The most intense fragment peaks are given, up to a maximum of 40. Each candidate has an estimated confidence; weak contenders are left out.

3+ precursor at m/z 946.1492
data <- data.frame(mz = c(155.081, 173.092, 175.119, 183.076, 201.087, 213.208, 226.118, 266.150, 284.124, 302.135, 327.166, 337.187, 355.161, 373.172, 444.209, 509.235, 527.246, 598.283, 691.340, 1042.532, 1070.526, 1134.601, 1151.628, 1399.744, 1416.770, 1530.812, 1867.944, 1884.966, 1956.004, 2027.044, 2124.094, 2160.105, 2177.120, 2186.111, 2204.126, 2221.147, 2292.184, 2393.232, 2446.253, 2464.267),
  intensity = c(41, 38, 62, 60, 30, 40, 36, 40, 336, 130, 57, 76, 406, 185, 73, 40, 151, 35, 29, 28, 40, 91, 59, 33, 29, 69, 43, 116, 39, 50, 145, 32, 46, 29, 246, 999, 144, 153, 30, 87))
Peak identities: 175.12 (y1 +R), 1151.63 (y10), 1416.77 (y13 +PPA), 1530.81 (y15 +GG), 1884.97 (y19), 1956.00 (y20 +A), 2027.04 (y21 +A), 2124.09 (y22 +P), 2221.15 (y23 +P), 2292.18 (y24 +A), 2393.23 (y25 +T), 2464.27 (y26 +A), 201.09 (b2 +(ac)-SA), 302.14 (b3 +T), 373.17 (b4 +A), 444.21 (b5 +A), 1134.60 (y10-NH3), 1399.74 (y13-NH3), 1867.94 (y19-NH3), 2446.25 (y26-H2O), 183.08 (b2-H2O), 284.12 (b3-H2O), 355.16 (b4-H2O), 527.25 (b6-H2O), 598.28 (b7-H2O), 173.09 (a2), 155.08 (internal GP), 226.12 (internal PAG), 266.15 (internal APP), 337.19 (internal APPA)
Top hit: (ac)-SATAATAPPAAPAGEGGPPAPPPNLTSNRR
Certainty: 0.99
Modified residues: acetylation on the N-terminus | Calculated monoisotopic mass: 2835.4264 Da | Error: -0.2 ppm | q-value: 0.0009 | From protein: Vesicle-associated membrane protein 2 (VAMP2, P63027) | Residues the ladder does not order: S1-A2, P12-E15, P18-A20, P21-R29

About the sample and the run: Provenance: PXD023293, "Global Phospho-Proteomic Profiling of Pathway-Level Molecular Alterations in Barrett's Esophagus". Material from Homo sapiens was analysed. Experimental condition: material: esophageal biopsy; multiplexed: Barrett's esophagus, paired adjacent normal and non-Barrett's control biopsies. Peptides were generated by digestion with trypsin. Instrument = Q Exactive HF-X. The peak lists were processed by MaxQuant, which moves fragments of known charge to their 1+ m/z.